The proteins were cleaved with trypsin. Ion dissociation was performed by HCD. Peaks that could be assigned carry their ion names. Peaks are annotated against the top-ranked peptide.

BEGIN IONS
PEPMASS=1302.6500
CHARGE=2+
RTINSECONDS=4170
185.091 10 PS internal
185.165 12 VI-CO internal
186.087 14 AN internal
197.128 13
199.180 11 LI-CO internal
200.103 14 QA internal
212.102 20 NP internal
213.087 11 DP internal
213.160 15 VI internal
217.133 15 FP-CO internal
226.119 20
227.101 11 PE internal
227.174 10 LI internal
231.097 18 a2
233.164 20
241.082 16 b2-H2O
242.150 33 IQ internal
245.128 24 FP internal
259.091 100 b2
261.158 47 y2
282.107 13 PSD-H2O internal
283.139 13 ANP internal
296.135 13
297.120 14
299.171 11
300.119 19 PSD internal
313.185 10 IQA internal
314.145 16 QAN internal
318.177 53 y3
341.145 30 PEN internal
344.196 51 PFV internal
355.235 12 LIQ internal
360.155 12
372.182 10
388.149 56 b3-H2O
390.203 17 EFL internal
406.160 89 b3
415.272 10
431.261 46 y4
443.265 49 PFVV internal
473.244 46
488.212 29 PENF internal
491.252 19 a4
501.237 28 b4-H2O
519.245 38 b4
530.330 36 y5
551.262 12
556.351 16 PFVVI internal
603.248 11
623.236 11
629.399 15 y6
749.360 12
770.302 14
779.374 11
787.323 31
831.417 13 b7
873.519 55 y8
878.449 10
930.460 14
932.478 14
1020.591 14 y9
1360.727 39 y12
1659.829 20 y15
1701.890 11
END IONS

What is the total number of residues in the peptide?
Length: 23 residues.

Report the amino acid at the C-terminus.
K (lysine).

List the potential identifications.
EEFLIQANPSDPENFPFVVIGNK (0.99)

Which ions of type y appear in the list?
y2, y3, y4, y5, y6, y8, y9, y12 and y15.

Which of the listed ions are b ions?
b2, b3, b4 and b7.